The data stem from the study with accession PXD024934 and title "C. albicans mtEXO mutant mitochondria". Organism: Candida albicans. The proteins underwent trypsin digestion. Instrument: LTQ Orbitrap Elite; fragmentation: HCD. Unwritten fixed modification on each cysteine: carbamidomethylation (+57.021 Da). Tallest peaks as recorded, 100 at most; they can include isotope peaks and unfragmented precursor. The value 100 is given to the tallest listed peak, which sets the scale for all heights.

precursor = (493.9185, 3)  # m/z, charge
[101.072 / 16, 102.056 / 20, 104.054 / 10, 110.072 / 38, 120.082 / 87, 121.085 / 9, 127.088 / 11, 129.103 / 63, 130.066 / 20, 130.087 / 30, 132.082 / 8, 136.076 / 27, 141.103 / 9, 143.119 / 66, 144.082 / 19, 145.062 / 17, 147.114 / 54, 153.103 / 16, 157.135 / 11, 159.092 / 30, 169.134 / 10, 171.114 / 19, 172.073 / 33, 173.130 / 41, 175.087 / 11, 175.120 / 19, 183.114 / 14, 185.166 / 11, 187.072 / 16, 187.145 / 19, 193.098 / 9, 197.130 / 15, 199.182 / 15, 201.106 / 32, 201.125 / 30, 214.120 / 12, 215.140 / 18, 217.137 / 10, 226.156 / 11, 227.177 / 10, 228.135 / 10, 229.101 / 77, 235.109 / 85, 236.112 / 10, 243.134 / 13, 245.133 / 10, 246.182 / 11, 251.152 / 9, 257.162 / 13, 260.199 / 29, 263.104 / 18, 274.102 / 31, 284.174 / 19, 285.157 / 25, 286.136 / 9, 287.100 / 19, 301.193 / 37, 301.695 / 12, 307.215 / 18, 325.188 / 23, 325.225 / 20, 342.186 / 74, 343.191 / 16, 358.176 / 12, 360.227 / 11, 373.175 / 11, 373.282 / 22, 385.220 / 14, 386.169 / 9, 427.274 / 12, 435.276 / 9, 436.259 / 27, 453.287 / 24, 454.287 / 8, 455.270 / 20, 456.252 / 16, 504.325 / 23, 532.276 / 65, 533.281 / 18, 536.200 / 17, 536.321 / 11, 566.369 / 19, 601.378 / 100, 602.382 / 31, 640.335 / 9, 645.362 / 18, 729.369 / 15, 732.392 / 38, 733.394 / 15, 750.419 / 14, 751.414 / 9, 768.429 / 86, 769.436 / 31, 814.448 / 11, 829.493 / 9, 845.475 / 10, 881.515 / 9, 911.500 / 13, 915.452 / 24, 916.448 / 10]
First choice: DFSGEVLSIGDNVK
Match confidence: 99%
Also possible: none in contention
Mods: none; Formula: C64H102N16O24; Mass error: +5.7 ppm; Bonds covered: 9 of 13; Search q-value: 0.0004; Protein: Yim1p (YIM1, Q5AHE9); Protein positions: 85-98; Organism: Candida albicans
Assignments:
y1 +K: 147.114
y2 +V: 246.182
y3 +N: 360.227
y5 +GD: 532.276
y6 +I: 645.362
y7 +S: 732.392
y8 +L: 845.475
b2 +DF: 263.104
b5 +SGE: 536.200
y1-H2O: 129.103
y1-NH3: 130.087
a2: 235.109
int. SGE: 274.102
int. GDN: 287.100
int. SGEV: 373.175
int. GDNV: 386.169
imm. E: 102.056
imm. F: 120.082
imm. F+i: 121.085
a2+i: 236.112
y5+i: 533.281
y7+i: 733.394
Probable second peptide in the scan: KPVQLSDIPMLLK (3+), giving b2 226.156, y2 260.199, b3 325.225, y3 373.282, b4 453.287, y4 504.325, b5 566.369, y5 601.378, b7 768.429, y7 829.493, b8 881.515